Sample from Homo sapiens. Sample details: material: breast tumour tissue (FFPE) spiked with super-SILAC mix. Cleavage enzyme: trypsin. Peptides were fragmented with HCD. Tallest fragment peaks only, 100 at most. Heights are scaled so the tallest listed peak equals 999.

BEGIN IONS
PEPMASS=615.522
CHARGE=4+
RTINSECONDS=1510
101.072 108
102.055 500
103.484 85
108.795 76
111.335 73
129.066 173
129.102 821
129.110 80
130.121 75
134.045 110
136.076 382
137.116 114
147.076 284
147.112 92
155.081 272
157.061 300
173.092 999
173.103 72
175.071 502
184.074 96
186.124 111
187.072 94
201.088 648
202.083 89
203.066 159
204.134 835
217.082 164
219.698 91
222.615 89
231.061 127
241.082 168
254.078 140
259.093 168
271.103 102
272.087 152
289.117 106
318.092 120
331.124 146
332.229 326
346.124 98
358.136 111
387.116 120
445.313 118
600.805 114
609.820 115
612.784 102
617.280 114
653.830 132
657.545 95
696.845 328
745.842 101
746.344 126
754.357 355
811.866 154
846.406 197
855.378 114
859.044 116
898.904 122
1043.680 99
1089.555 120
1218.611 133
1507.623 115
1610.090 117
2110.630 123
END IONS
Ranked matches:
#1 AESSNSSSSDDSSEEEEEKLKGK [high, 99%]
PTMs: none | Formula: C95H155N27O49 | Explained intensity: 51% | Cleavages seen: 11 of 22 | Protein match: Nucleolar and coiled-body phosphoprotein 1 (NOLC1, Q14978) | Residues the ladder does not order: A1-E2, S3-S7, E14-K19
Explained peaks:
102.055	Imm-E
129.102	y(1)-H2O+
147.112	y(1)+
173.092	a(2)+
186.124	y(2)-H2O+
201.088	b(2)+
204.134	y(2)+
318.092	SDD internal
332.229	y(3)+
346.124	SEE internal
445.313	y(4)+
600.805	y(10)-H2O++
609.820	y(10)++
696.845	y(12)++
745.842	y(13)-NH3++
746.344	y(13)-NH3++ 13C
754.357	y(13)++
811.866	y(14)++
855.378	y(15)++
898.904	y(16)++
1218.611	y(10)+